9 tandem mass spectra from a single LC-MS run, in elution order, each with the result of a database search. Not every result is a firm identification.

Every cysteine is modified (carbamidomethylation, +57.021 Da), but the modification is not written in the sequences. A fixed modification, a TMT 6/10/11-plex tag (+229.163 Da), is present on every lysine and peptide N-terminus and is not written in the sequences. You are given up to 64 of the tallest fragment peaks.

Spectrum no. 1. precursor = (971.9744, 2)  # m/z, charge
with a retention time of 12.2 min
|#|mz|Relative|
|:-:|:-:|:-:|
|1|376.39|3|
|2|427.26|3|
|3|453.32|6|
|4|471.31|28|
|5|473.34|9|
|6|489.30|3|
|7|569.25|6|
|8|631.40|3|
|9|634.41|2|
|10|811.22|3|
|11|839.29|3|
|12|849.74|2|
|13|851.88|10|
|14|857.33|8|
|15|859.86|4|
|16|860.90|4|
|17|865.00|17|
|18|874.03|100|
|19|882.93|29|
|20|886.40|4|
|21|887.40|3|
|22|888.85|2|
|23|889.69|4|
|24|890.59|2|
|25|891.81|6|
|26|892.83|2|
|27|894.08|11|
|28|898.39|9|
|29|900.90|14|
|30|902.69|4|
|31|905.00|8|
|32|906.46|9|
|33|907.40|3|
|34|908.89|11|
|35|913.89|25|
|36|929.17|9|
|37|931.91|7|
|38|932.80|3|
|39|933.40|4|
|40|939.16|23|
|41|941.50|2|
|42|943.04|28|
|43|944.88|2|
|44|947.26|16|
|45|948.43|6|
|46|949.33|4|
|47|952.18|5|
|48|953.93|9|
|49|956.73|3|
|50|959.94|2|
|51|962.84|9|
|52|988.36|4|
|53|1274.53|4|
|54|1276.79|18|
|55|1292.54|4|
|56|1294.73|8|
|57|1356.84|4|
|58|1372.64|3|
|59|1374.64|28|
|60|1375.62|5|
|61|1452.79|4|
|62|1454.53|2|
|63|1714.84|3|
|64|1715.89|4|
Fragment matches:
376.39	y1
473.34	y2
631.40	y4
857.33	y6
1374.64	y10
569.25	b3
839.29	y6-H2O
1276.79	y10-H3PO4
471.31	b3-H3PO4
988.36	b7-H3PO4
1372.64	b11-H3PO4
962.84	parent-H2O++
1375.62	y10 isotope
Peptide matches:
1. GTT[Phospho]PPRS[Phospho]PEASPK	80%
2. GT[Phospho]TPPRS[Phospho]PEASPK	5%
The peaks do not settle the modification site.

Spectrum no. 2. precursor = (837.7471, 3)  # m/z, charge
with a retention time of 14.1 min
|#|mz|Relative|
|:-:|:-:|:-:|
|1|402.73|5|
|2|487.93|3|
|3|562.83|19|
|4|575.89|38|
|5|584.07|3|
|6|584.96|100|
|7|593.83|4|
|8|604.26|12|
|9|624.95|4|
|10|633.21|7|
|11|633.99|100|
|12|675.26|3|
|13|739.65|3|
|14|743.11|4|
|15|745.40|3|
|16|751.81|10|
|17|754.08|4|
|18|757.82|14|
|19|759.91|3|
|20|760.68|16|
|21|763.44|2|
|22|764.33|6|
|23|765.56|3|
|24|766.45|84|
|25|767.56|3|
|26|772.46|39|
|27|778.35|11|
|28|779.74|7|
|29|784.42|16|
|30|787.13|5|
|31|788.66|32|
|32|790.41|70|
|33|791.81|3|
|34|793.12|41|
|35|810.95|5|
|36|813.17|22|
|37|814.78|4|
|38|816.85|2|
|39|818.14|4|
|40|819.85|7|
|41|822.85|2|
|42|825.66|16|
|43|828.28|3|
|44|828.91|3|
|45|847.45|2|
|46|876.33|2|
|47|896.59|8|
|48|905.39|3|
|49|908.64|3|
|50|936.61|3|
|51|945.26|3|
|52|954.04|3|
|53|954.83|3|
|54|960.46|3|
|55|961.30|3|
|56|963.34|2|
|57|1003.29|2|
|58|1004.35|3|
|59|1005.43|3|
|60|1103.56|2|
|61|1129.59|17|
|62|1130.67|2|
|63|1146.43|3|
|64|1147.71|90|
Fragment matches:
633.99	y7++
604.26	b4
876.33	b7
584.96	y7-H3PO4++ or y12-H3PO4+++
Peptide matches:
1. SATDGNTSTT[Phospho]PPTS[Phospho]AKK	45%
2. SATDGNTSTT[Phospho]PPT[Phospho]SAKK	30%
3. SATDGNTS[Phospho]TTPPTS[Phospho]AKK	5%
The peaks do not settle the modification site.

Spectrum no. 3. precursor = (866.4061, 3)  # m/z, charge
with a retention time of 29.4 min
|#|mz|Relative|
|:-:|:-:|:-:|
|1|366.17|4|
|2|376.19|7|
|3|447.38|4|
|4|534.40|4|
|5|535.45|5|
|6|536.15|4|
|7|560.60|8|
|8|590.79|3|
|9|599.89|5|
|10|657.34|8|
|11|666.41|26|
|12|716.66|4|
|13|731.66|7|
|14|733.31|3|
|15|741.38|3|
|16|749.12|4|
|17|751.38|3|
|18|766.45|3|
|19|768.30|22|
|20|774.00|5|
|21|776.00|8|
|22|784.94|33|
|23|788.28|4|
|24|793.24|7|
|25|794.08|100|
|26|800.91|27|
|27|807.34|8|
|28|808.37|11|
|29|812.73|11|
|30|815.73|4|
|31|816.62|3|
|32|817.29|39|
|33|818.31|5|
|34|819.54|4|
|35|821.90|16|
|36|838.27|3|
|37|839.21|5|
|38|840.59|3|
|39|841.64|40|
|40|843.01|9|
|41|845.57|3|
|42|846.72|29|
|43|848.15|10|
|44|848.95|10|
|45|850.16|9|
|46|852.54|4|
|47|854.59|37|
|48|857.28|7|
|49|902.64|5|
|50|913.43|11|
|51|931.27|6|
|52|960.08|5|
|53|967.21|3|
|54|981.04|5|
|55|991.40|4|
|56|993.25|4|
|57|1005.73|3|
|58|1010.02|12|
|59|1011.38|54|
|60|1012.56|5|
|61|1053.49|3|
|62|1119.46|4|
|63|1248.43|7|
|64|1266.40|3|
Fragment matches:
376.19	y1
447.38	y2
534.40	y3
1119.46	y10
560.60	y10++
666.41	y12++
794.08	y15++
1011.38	b7
784.94	y15-H2O++
808.37	b5-H2O
913.43	b7-H3PO4
1012.56	b7 isotope
Peptide matches:
1. SLS[Phospho]DNGQPGTPDPADSGGTSAK	70%
2. S[Phospho]LSDNGQPGTPDPADSGGTSAK	15%
The peaks do not settle the modification site.

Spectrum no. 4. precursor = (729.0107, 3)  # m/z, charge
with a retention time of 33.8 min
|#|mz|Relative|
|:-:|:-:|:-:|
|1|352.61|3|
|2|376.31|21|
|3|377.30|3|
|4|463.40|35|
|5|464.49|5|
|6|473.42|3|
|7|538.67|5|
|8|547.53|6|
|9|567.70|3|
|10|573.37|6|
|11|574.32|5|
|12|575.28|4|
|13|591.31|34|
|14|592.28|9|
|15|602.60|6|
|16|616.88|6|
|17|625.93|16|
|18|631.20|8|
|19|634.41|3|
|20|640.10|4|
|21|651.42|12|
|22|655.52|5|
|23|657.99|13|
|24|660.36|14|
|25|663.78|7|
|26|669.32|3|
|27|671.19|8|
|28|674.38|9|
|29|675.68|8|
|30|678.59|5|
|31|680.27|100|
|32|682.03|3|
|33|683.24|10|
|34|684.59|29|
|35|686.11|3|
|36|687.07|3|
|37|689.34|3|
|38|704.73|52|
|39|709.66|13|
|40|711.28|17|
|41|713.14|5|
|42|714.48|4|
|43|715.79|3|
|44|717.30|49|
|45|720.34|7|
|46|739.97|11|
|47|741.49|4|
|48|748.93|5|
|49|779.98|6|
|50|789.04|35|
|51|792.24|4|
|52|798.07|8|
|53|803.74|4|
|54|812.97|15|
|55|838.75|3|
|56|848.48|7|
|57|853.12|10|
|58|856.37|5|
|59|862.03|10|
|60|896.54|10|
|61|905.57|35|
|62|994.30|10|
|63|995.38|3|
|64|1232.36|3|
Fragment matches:
376.31	y1
463.40	y2
591.31	y3
704.73	y4
848.48	y6
547.53	y9++
625.93	b9++
741.49	b12++
798.07	b13++
862.03	b14++
905.57	b15++
573.37	y3-H2O
680.27	b4-NH3
714.48	b5-H3PO4
994.30	b7-H3PO4
660.36	b10-H2O++
748.93	b13-H3PO4++
789.04	b13-H2O++
812.97	b14-H3PO4++
853.12	b14-H2O++
896.54	b15-H2O++
377.30	y1 isotope
464.49	y2 isotope
592.28	y3 isotope
995.38	b7-H3PO4 isotope
Peptide matches:
1. AQS[Phospho]TDS[Phospho]LGTSGSLQSK	45%
2. AQST[Phospho]DS[Phospho]LGTSGSLQSK	20%
3. AQSTDS[Phospho]LGT[Phospho]SGSLQSK	5%
The peaks do not settle the modification site.

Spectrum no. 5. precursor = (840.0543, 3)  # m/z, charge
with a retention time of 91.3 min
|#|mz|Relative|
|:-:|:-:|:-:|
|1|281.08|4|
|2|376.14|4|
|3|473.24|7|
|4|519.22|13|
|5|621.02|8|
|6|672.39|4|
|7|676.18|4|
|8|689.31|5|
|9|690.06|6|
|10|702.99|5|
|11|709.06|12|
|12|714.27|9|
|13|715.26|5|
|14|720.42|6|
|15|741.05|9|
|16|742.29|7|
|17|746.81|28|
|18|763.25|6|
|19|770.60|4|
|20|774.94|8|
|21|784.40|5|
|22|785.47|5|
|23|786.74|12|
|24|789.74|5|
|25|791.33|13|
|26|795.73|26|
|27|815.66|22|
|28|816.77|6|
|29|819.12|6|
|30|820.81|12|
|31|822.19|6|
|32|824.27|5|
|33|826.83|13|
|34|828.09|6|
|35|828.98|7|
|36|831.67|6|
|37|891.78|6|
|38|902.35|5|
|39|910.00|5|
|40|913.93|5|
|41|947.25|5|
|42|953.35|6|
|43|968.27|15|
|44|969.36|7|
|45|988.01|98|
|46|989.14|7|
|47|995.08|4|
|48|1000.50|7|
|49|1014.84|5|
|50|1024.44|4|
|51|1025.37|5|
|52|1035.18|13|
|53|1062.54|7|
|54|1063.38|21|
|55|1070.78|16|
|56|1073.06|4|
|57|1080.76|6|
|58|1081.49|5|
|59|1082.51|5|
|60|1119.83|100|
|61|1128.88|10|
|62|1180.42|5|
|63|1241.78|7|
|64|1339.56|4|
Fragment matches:
519.22	y5
968.27	b6
1081.49	b7
1000.50	b15++
1128.88	b18++
953.35	y9-H3PO4
1024.44	y10-H3PO4
621.02	y12-H3PO4++
1339.56	y13-H3PO4
791.33	y15-H3PO4++
988.01	y18-H3PO4++
995.08	b16-H3PO4++
1035.18	b16-H2O++
1119.83	b18-H2O++
1063.38	b7-H2O or b17-H2O++
969.36	b6 isotope
Peptide matches:
1. ESYTEEIVSEAES[Phospho]HVSGISR	55%
2. ESYTEEIVS[Phospho]EAESHVSGISR	40%
The peaks do not settle the modification site.

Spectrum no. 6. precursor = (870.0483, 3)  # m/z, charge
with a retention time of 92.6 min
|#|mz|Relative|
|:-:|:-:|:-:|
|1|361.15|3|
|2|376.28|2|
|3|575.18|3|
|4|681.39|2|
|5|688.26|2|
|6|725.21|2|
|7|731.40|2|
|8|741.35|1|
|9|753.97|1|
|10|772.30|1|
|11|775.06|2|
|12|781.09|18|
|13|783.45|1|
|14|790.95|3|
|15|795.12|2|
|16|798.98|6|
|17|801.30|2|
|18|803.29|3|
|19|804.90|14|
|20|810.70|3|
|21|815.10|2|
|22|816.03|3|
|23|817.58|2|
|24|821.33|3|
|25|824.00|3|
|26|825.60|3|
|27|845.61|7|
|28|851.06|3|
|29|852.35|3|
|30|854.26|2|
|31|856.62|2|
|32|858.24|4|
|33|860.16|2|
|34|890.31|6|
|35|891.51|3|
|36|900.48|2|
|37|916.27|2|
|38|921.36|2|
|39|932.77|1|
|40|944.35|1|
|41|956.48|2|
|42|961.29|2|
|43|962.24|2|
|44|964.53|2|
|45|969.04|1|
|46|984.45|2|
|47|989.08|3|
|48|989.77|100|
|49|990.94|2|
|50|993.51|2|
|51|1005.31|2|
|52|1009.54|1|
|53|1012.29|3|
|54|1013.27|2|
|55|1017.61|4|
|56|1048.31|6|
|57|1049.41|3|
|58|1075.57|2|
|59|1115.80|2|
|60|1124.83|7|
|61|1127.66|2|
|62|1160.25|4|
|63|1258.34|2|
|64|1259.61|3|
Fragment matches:
361.15	y3
575.18	y5
803.29	y7
890.31	y8
1048.31	y10
798.98	y15++
781.09	b12++
989.77	y19-H3PO4++
801.30	b6-H3PO4
810.70	b14-H3PO4++
854.26	b15-H3PO4++
1075.57	b19-H3PO4++
984.45	a7
1049.41	y10 isotope
Peptide matches:
1. SQSSS[Phospho]LLDMGNMSASDLDVADR	30%
2. SQSS[Phospho]SLLDMGNMSASDLDVADR	30%
3. SQS[Phospho]SSLLDMGNMSASDLDVADR	25%
4. S[Phospho]QSSSLLDMGNMSASDLDVADR	15%
The peaks do not settle the modification site.

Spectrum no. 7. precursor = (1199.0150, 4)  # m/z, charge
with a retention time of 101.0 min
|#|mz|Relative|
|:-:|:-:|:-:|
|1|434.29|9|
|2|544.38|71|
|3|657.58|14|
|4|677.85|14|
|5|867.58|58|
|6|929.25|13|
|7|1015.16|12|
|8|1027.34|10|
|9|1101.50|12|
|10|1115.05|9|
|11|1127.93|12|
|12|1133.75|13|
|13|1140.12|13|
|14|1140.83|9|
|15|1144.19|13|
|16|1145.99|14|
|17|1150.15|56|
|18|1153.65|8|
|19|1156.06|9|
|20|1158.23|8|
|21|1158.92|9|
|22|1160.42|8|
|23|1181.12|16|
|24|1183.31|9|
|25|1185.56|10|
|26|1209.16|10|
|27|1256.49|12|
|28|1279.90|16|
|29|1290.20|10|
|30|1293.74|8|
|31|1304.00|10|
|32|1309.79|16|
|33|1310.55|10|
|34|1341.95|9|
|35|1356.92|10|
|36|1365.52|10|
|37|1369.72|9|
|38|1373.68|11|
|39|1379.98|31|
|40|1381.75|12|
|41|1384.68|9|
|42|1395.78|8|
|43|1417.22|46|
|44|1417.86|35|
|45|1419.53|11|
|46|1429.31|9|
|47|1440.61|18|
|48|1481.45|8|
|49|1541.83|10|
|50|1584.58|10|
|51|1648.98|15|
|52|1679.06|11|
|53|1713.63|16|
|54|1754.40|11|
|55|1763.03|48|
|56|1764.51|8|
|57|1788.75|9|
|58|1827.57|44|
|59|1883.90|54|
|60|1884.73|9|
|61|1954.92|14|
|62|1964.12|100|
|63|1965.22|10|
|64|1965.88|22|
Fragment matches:
544.38	y3
657.58	y4
867.58	y6
434.29	y6++
1140.83	y8
1101.50	y17++
1584.58	b24++
1648.98	b25++
1763.03	b27++
1827.57	b28++
1883.90	b29++
1964.12	b30++
1183.31	b18-H3PO4++
1369.72	b21-H3PO4++
1954.92	b30-H2O++
Peptide matches:
1. HQIVTMS[Phospho]NDVSEEES[Phospho]EEEEEDSDEEEVELCPILPAK	15%
2. HQIVTMS[Phospho]NDVS[Phospho]EEESEEEEEDSDEEEVELCPILPAK	10%
3. HQIVTMS[Phospho]NDVSEEESEEEEEDS[Phospho]DEEEVELCPILPAK	10%
4. HQIVT[Phospho]MSNDVSEEES[Phospho]EEEEEDSDEEEVELCPILPAK	10%
The peaks do not settle the modification site.

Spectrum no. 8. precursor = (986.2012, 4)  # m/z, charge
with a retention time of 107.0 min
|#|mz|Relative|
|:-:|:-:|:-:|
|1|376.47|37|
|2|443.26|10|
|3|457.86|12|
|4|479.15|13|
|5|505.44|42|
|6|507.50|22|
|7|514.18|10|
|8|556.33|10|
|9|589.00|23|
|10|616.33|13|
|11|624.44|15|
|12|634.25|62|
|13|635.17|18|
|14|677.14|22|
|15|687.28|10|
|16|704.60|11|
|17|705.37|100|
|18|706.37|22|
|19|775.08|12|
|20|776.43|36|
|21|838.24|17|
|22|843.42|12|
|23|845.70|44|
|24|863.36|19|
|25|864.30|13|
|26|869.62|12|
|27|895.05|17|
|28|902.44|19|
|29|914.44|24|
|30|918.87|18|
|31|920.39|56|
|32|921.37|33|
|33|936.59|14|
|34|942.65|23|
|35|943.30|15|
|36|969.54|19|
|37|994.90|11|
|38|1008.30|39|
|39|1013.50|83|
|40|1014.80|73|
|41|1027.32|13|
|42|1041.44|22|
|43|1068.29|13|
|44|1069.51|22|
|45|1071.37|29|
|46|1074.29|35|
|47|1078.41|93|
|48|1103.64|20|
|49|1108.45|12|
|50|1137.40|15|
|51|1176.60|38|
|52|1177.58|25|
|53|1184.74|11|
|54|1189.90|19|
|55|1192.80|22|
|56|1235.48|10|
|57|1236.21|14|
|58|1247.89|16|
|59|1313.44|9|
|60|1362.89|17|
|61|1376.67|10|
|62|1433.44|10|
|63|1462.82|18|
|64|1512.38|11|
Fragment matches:
505.44	y2
634.25	y3
705.37	y4
776.43	y5
863.36	y6
920.39	y7
1078.41	y19++
443.26	b2
556.33	b3
843.42	b6
914.44	b7
1013.50	b8
1176.60	b9
1376.67	b11
687.28	y4-H2O
902.44	y7-H2O
1462.82	b26-H3PO4++
635.17	y3 isotope
706.37	y4 isotope
864.30	y6 isotope
921.37	y7 isotope
1177.58	b9 isotope
Peptide matches:
1. NVLSSLAVYAEDS[Phospho]EPES[Phospho]DGEAGIEAVGSAAEEK	85%
2. NVLSSLAVYAEDS[Phospho]EPESDGEAGIEAVGS[Phospho]AAEEK	10%
3. NVLSSLAVYAEDSEPES[Phospho]DGEAGIEAVGS[Phospho]AAEEK	5%
The peaks do not settle the modification site.

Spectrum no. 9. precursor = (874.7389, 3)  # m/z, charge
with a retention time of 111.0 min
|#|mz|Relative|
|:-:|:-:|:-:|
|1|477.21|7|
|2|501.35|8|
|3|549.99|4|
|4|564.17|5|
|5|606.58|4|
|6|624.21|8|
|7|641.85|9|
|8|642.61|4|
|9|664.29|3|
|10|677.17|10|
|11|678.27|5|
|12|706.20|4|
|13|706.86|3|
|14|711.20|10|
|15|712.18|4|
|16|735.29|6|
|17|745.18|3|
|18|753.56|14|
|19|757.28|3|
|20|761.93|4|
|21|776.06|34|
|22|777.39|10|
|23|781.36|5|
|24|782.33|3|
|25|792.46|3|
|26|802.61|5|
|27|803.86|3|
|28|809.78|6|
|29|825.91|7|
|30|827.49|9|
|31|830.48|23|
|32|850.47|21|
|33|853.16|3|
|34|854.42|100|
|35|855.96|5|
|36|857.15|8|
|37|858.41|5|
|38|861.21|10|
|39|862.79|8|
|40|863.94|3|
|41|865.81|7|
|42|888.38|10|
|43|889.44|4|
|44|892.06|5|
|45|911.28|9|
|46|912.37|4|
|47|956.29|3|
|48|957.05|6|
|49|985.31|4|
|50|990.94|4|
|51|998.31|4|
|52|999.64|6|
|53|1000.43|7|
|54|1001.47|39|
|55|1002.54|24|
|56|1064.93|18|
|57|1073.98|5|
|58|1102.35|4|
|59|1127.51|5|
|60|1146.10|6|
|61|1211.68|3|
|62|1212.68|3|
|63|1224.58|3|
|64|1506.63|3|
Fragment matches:
477.21	y4
624.21	y5
711.20	y6
888.38	b6
1001.47	b7
1211.68	b9
641.85	b10++
827.49	b13++
892.06	b14++
757.28	b5-H2O
1064.93	b17-H2O++ or b17-NH3++
712.18	y6 isotope
889.44	b6 isotope
1002.54	b7 isotope
1212.68	b9 isotope
Peptide matches:
1. ELESSLLPLAENQEESFGSS[Phospho]F	45%
2. ELESSLLPLAENQEESFGS[Phospho]SF	40%
The peaks do not settle the modification site.

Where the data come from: The sample is from Homo sapiens. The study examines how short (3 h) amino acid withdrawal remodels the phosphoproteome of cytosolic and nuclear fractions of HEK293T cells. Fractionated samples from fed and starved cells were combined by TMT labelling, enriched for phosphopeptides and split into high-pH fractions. Nuclear/cytosolic fractionation; LysC/trypsin digestion, TMT labelling and pooling, Fe-NTA phosphopeptide enrichment, high-pH reversed-phase fractionation (6 fractions); nanoLC on Accucore150 C18, Orbitrap Fusion Lumos, SPS-MS3 TMT. Conditions of this sample: strain: HEK293T; material: cells; extract: phosphopeptide enrichment (Fe-NTA); fraction: 4. Protein cleavage by trypsin. How were the spectra acquired? On Orbitrap Fusion Lumos, using CID. Fragment m/z values are accurate only to about 0.5.